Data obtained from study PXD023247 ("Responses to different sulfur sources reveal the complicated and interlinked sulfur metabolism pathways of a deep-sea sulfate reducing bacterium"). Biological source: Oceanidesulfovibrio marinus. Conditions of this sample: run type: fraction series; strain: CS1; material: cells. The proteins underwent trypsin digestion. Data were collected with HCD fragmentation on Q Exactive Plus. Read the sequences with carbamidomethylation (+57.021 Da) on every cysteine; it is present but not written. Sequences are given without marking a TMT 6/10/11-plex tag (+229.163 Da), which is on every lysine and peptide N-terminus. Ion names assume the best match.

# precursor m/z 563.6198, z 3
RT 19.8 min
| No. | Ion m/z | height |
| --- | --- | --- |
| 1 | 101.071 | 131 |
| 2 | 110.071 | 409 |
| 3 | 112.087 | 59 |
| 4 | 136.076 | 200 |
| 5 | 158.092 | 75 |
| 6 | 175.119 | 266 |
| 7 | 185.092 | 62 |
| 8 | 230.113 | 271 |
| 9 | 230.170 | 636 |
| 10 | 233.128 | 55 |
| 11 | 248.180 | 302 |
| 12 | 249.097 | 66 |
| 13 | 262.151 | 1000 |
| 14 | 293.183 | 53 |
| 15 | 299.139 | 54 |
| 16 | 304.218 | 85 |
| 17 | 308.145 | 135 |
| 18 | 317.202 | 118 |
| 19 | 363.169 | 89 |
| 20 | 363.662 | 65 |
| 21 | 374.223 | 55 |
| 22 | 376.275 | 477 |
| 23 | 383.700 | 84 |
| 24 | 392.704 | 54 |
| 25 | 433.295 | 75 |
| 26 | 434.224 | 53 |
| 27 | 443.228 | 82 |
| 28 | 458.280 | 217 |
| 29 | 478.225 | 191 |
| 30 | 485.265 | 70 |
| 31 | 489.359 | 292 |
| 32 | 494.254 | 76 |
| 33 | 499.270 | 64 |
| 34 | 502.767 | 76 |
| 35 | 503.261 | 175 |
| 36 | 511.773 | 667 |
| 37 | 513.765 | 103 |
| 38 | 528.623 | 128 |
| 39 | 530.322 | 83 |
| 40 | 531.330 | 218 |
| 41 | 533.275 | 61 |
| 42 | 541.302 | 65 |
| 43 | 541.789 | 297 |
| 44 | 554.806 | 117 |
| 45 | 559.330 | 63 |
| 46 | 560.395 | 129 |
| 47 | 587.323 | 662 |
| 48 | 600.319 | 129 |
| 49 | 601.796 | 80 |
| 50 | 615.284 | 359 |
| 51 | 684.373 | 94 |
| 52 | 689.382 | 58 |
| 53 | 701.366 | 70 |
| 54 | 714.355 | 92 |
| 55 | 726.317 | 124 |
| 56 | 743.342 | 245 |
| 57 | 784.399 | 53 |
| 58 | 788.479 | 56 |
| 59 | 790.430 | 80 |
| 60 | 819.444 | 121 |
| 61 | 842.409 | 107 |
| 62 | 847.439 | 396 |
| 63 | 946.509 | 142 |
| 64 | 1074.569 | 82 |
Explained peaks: {"y1": 175.119, "y2": 262.151, "y4": 478.225, "y5": 615.284, "y5++": 308.145, "y6": 743.342, "y7": 842.409, "b2": 458.280, "b3": 587.323, "b4": 684.373, "b5": 847.439, "b6": 946.509, "b7": 1074.569, "b10++": 714.355, "y1-NH3": 158.092, "y5-H2O++": 299.139, "y6-NH3": 726.317, "y6-H2O++": 363.169, "y6-NH3++": 363.662, "a3": 559.330, "a5": 819.444, "imm Q": 101.071, "imm H": 110.071, "imm R-NH3": 112.087, "imm Y": 136.076, "whole tag": 230.170}
Call: LDEPYVQHTDSR (firm)
Modifications: only the fixed ones | Chemical formula: C70[13C]4H114N19[15N]O25 | Mass error: +0.4 ppm | Intensity explained: 54% | Bonds covered: 9 of 11 | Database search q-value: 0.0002 | Protein's organism: Oceanidesulfovibrio marinus | Observed mass: 1687.838 Da | Residues whose order the peaks leave open: L1-D2, T9-D10